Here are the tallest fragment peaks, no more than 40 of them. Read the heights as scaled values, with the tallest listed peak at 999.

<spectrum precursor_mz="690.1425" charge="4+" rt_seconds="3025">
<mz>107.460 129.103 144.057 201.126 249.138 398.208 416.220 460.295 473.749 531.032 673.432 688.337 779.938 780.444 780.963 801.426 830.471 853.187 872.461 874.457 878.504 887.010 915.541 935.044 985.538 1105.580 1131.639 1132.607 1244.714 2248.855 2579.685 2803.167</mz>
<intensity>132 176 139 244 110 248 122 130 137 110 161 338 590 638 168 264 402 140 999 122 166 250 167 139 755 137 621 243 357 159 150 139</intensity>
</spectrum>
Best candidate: KAMLEDIAILTGGTVISEELGLKLDK, probability 90%
Chemical formula: C122H213N29O40S
Calculated monoisotopic mass: 2756.5245 Da
Error: +5.9 ppm
Observed mass: 2756.541 Da
Order not fixed by the main ion series: K1-D6, G12-V15, S17-E18, E19-L20, G21-K26
Interpreted peaks:
- y1-H2O, 129.103
- internal TV, 201.126
- y6, 673.432
- b6, 688.337
- y15++, 779.938
- y15++ isotope, 780.444
- b7, 801.426
- y16++, 830.471
- b8, 872.461
- y17-NH3++, 878.504
- y17++, 887.010
- y8, 915.541
- y18-NH3++, 935.044
- b9, 985.538
- y10, 1131.639
- y11, 1244.714

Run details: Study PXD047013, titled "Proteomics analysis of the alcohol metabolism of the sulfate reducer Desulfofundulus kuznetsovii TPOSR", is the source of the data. The sample comes from Desulfofundulus sp. TPOSR. The peptides result from digestion with trypsin. Tandem mass spectra were obtained on Orbitrap Exploris 480 by means of HCD fragmentation.